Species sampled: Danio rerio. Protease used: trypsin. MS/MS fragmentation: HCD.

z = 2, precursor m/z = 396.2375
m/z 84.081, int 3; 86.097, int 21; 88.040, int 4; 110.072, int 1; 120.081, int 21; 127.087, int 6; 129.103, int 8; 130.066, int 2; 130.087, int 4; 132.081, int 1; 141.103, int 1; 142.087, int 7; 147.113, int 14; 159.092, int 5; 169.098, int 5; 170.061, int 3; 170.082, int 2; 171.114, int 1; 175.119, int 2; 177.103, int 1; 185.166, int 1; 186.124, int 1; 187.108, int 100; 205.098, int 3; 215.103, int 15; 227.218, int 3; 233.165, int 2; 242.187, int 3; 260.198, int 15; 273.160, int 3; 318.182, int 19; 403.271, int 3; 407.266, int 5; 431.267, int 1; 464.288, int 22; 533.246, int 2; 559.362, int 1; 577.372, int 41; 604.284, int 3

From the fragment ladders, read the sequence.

The precursor ion at m/z 396.2375 carries charge 2+, so its neutral mass is 790.460 Da.

y series read C-terminus first; origin at water plus a proton (19.018):
y1 147.113: +128.095 = K
y2 260.198: +113.085 = L/I
y3 407.266: +147.068 = F
y4 464.288: +57.022 = G
y5 577.372: +113.084 = L/I
From: last y ion; to: whole peptide (MH+); difference: 214.10 = possibly D + V

Sequence with mass gaps: [214.10 Da]LGFLK. Any L could be I.

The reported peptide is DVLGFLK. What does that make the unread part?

- DV: calculated 214.095, observed 214.10
Its calculated mass is 790.459 Da, and the precursor gives 790.460.

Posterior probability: 99%
Fragment annotation: 84.081 -> imm(K-17); 86.097 -> imm(L/I); 88.040 -> a1; 120.081 -> imm(F); 129.103 -> y1-18; 130.087 -> y1-17; 147.113 -> y1; 171.114 -> internal-LG; 177.103 -> internal-GF-28; 187.108 -> a2; 205.098 -> internal-GF; 215.103 -> b2; 242.187 -> y2-18; 260.198 -> y2; 318.182 -> internal-LGF; 407.266 -> y3; 431.267 -> internal-LGFL; 464.288 -> y4; 577.372 -> y5